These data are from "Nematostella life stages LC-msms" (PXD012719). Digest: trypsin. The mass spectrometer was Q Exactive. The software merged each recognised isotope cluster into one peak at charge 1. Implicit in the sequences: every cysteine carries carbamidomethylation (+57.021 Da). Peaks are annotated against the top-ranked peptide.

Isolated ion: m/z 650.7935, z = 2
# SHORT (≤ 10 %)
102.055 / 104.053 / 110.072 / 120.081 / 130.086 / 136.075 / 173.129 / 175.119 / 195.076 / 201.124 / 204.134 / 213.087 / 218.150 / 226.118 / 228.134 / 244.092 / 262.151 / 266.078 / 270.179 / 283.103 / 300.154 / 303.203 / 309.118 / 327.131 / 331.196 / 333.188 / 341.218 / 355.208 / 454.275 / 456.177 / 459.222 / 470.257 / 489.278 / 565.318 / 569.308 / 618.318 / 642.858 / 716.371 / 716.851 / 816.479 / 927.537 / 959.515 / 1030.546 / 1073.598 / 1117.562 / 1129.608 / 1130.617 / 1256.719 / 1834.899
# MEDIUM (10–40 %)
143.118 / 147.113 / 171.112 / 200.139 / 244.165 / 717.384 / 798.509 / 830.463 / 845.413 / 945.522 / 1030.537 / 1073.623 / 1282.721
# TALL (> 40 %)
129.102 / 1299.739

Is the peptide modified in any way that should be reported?
Yes. Mods: cyclisation to pyroglutamate on the N-terminus.

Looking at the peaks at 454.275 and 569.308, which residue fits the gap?
The residue matching the gap of 115.033 is aspartate (D), residue mass 115.027.

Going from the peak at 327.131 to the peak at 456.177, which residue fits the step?
Taking the difference yields 129.046, in agreement with glutamate (E), residue mass 129.043.

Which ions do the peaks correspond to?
{"y1 +K": 147.113, "y2 +A": 218.150, "y3 +H": 355.208, "y4 +V": 454.275, "y5 +D": 569.308, "y6 +F": 716.371, "y7 +E": 845.413, "b2 +(pyro)-QT": 213.087, "b3 +N": 327.131, "b4 +E": 456.177, "y1-H2O": 129.102, "y1-NH3": 130.086, "y2-H2O": 200.139, "y2-NH3": 201.124, "b2-H2O": 195.076, "b3-H2O": 309.118, "Imm-E": 102.055, "Imm-H": 110.072, "Imm-F": 120.081}

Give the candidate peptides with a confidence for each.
{"(pyro)-QTNEEFDVHAK": 0.99}